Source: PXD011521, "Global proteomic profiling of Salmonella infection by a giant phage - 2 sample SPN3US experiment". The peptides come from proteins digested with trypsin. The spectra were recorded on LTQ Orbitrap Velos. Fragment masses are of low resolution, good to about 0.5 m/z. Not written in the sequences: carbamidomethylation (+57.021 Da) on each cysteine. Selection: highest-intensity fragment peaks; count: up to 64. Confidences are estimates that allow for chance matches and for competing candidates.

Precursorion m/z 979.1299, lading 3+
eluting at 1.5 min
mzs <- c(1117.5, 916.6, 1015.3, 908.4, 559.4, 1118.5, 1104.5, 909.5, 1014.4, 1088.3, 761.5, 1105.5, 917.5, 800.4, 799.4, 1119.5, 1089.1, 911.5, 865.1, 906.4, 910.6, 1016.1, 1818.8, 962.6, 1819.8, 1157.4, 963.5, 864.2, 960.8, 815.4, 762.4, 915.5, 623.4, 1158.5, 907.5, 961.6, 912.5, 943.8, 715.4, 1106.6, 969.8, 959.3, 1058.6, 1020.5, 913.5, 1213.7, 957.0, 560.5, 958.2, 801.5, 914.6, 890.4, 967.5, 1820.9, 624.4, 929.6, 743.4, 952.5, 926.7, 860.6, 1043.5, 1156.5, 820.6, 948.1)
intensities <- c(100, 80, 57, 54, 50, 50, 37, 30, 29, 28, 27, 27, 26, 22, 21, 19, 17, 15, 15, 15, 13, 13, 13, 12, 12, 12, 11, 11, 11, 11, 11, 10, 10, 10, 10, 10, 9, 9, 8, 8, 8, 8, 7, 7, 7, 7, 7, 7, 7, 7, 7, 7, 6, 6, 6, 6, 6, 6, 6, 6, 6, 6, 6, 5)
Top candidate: EIFEELFPVPSAAECVPGGPSVACSSAK, 0.90
Mods: only the fixed ones | Elemental formula: C129H199N31O43S2 | Bond coverage: 8 of 27 | Precursor neutral mass: 2934.368 Da
Fragment ions: 559.4 (y12(2+)), 623.4 (y6), 743.4 (b6-H2O), 761.5 (b6), 762.4 (b6 iso1), 815.4 (y17-H2O(2+)), 860.6 (b15(2+)), 890.4 (b7-H2O), 906.4 (y9), 907.5 (y9 iso1), 908.4 (b7), 909.5 (b7 iso1), 916.6 (y19(2+)), 957.0 (y20-H2O(2+)), 1014.4 (y21(2+)), 1015.3 (b19(2+)), 1020.5 (y11), 1088.3 (y22(2+)), 1104.5 (b9), 1105.5 (b9 iso1), 1117.5 (y12), 1118.5 (y12 iso1), 1157.4 (b22(2+)), 1818.8 (b16), 1819.8 (b16 iso1)